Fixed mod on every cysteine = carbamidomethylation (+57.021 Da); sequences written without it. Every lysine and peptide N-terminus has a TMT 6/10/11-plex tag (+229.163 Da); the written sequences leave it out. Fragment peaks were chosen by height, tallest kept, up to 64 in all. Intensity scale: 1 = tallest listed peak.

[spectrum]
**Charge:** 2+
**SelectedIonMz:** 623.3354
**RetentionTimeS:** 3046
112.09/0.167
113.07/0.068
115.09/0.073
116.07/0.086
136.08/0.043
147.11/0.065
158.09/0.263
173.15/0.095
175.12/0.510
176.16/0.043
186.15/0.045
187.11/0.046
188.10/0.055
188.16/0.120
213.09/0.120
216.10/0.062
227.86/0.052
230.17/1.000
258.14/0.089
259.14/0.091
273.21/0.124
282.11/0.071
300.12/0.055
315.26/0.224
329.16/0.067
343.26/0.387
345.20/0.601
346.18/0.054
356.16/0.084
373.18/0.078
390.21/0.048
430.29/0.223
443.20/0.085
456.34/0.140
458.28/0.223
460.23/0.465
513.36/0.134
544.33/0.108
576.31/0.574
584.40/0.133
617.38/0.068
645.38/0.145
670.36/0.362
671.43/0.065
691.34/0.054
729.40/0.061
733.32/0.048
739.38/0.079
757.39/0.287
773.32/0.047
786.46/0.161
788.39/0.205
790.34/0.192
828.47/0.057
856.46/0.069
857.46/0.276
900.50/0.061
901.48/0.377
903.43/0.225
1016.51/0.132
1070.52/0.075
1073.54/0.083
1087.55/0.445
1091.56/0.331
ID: DLPDSVNTR, 0.99
Modified residues: only the fixed ones; Theoretical neutral mass: 1244.6564 Da; Residues whose order the peaks leave open: N7-T8
Explained peaks: imm. R-NH3 (112.09); y1-NH3 (158.09); y1 (175.12); cleaved tag (230.17); y2-NH3 (259.14); internal PDS-H2O (282.11); internal PDS (300.12); b1 (345.20); y3-NH3 (373.18); y3 (390.21); a2 (430.29); b2 (458.28); y5 (576.31); b4 (670.36); y6 (691.34); a5 (729.40); b5-H2O (739.38); b5 (757.39); y7 (788.39); a6 (828.47); b6 (856.46); y8 (901.48)

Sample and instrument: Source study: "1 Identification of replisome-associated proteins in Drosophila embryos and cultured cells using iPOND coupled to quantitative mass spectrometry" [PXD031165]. Taxonomy: Drosophila melanogaster. Digested with trypsin. The spectra were recorded with HCD fragmentation.